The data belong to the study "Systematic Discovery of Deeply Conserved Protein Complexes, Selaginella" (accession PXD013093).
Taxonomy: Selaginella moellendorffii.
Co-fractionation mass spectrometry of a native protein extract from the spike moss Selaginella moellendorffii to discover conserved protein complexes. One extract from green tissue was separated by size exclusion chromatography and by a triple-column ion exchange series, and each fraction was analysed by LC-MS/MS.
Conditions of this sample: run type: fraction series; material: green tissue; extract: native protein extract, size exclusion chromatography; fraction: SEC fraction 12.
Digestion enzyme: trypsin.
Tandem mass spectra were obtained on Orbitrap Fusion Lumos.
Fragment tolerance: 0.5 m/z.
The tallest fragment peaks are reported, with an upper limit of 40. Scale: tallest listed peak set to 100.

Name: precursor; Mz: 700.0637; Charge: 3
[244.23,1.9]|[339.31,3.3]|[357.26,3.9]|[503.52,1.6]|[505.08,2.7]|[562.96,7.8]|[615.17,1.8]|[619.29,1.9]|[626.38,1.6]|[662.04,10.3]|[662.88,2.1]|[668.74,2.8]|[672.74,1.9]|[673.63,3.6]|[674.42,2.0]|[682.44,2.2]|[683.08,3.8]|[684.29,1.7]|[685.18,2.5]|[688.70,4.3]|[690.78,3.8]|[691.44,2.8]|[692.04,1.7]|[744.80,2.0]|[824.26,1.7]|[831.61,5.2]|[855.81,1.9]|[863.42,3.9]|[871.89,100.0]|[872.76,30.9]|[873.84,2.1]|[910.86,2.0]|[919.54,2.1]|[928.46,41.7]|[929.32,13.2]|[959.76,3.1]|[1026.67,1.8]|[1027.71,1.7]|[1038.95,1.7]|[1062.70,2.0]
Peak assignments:
m/z 871.89: y17²⁺
m/z 928.46: y18²⁺
m/z 662.04: y19³⁺
m/z 831.61: y8
m/z 357.26: b3
m/z 673.63: y6
m/z 339.31: b3-H2O
m/z 959.76: y9
m/z 505.08: b10-H2O²⁺
m/z 1026.67: b10
ID: DKLPSDVVTAIQSAVADLKK [99%]
Calculated monoisotopic mass: 2097.1681 Da
Precursor mass error: +0.5 ppm
Intensity explained: 61%